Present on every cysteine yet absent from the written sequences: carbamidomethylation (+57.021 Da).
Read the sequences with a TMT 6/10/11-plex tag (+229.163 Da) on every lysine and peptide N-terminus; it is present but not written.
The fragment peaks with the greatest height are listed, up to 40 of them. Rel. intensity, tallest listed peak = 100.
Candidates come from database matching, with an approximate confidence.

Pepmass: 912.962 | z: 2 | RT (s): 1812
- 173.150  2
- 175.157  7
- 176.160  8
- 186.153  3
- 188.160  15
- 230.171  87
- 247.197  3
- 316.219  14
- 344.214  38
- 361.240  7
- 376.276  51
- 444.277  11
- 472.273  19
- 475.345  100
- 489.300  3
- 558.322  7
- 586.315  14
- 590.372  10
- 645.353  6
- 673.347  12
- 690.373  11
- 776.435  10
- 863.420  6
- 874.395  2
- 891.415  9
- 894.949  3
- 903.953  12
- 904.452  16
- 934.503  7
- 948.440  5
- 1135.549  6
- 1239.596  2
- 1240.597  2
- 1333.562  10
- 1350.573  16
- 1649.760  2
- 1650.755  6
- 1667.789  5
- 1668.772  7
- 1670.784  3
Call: NQNSW(+31.99)GTGEDVK
Confidence: highly likely, 90%
Could also be: none
PTMs: dioxidation on W5; Molecular formula: C71[13C]8H123N19[15N]2O28; Monoisotopic mass: 1823.9056 Da; Backbone bonds with an ion: 10 of 11; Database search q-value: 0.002; Taxon: Mus musculus; Measured neutral mass: 1823.909 Da; Residues the ladder does not order: G8-E9
Assigned peaks: {"y1": 376.28, "y2": 475.35, "y3": 590.37, "y5": 776.44, "y7": 934.50, "y9": 1239.60, "b1": 344.21, "b2": 472.27, "b3": 586.32, "b4": 673.35, "b5": 891.42, "b6": 948.44, "b10": 1350.57, "y8-NH3": 1135.55, "b5-NH3": 874.40, "b10-NH3": 1333.56, "a1": 316.22, "a2": 444.28, "a3": 558.32, "a4": 645.35, "a5": 863.42, "precursor-H2O++": 903.95, "precursor-NH3++": 904.45, "whole tag": 230.17, "y9 isotope": 1240.60}

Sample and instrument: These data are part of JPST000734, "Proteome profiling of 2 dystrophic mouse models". The sample material stems from Mus musculus. The digestion used trypsin. The fragmentation method was HCD, and the measurements were made on Q Exactive.